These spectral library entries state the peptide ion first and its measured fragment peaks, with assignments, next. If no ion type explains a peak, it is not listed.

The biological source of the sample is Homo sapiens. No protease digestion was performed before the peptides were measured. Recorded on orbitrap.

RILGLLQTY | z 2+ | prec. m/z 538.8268
136.076 49 Y immonium
182.081 48 y1
265.119 9 y2-H2O
283.129 26 y2
440.298 14 b4
525.388 48 a5
553.382 100 b5
638.470 72 a6
666.465 73 b6
766.529 46 a7
794.525 46 b7
Estimated confidence: secure

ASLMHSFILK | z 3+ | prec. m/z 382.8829
110.071 100 H immonium
120.081 24 F immonium
129.102 62 y1-H2O
131.081 46 a2
147.113 92 y1
159.076 26 b2
242.187 8 y2-H2O
260.197 41 y2
338.128 10 int MHS-H2O
348.191 26 int SFI
354.156 12 int HSF-H2O
356.138 17 int MHS
363.719 10 y6-H2O^2+
372.167 37 int HSF
373.281 8 y3
438.245 12 y7^2+
461.275 6 int SFIL
469.223 20 int SLMH
485.250 48 int HSFI
503.208 9 int MHSF
520.350 12 y4
607.382 51 y5
726.430 7 y6-H2O
744.439 98 y6
875.480 20 y7
Estimated confidence: secure

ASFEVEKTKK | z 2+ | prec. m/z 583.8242
120.081 83 F immonium
129.102 100 y1-H2O
131.082 11 a2
147.113 16 y1
159.076 14 b2
275.208 7 y2
288.135 16 b3-H2O
376.256 11 y3
504.351 13 y4
615.382 7 y5-H2O
633.393 18 y5
732.462 36 y6
843.494 11 y7-H2O
861.504 29 y7
1008.572 26 y8
1095.605 14 y9
Estimated confidence: secure

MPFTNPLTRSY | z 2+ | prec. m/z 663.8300
120.081 43 F immonium
136.076 30 Y immonium
182.081 10 y1
183.149 5 int PL-CO
201.106 10 a2
211.144 5 int PL
217.134 28 int PF-CO
229.101 6 b2
245.129 17 int PF
328.166 10 int PFT-H2O
346.176 9 int PFT
358.158 5 b3-H2O
376.170 17 b3
425.214 4 y3
460.220 5 int PFTN
468.293 3 int PLTR
526.263 10 y4
639.347 5 y5
719.372 8 y6-NH3
736.399 100 y6
833.417 5 y7-NH3
850.443 41 y7
933.476 4 y8-H2O
951.490 76 y8
1080.545 6 y9-H2O
1081.532 3 y9-NH3
1098.559 66 y9
1177.607 7 y10-H2O
1195.613 33 y10
Estimated confidence: secure

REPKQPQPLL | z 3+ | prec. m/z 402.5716
112.087 13 R-NH3 immonium
132.102 100 y1
286.152 8 b2
368.710 8 b6^2+
511.300 9 b4
621.347 19 b5-H2O
639.359 17 b5
847.442 13 b7-NH3
Estimated confidence: secure